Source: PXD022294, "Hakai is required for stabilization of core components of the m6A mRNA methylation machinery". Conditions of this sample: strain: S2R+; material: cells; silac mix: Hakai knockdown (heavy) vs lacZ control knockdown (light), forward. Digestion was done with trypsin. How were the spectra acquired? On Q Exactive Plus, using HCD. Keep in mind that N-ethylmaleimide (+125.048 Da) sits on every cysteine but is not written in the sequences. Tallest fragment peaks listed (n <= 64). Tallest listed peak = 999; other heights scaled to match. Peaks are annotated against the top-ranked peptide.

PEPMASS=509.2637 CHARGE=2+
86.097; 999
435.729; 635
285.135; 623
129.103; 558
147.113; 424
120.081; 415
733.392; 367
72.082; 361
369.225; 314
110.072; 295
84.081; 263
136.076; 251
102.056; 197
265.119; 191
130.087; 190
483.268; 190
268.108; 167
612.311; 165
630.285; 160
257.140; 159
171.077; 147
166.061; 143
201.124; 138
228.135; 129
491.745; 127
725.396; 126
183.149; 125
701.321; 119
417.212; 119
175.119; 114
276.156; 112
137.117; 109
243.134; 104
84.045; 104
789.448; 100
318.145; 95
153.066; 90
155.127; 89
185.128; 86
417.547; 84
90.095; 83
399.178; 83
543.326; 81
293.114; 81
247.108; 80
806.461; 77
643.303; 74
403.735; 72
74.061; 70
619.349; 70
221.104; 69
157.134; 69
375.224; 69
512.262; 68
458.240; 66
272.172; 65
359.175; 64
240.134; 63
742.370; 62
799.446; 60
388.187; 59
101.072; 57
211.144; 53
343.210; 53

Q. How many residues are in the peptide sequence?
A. The peptide has 8 residues.

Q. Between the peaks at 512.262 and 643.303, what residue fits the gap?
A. Observed difference: 131.041. Matching residue: methionine (M). Residue mass: 131.040.

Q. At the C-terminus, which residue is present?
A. K = lysine.

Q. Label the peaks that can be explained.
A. y1 147.113, y2 276.156, y3 375.224, y5 619.349, y6 733.392, y7++ 435.729, b2 285.135, b3 399.178, b4 512.262, b5 643.303, b6 742.370, y1-H2O 129.103, y1-NH3 130.087, a2 257.140, int NL 228.135, int NLM 359.175, int NLMV 458.240, immonium V 72.082, immonium E-H2O 84.045, immonium K-NH3 84.081, immonium L/I 86.097, immonium E 102.056, immonium H 110.072, immonium F 120.081

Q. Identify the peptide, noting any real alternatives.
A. FHNLMVEK [0.99]

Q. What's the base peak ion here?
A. m/z 86.097: immonium L/I, the immonium ion of leucine or isoleucine.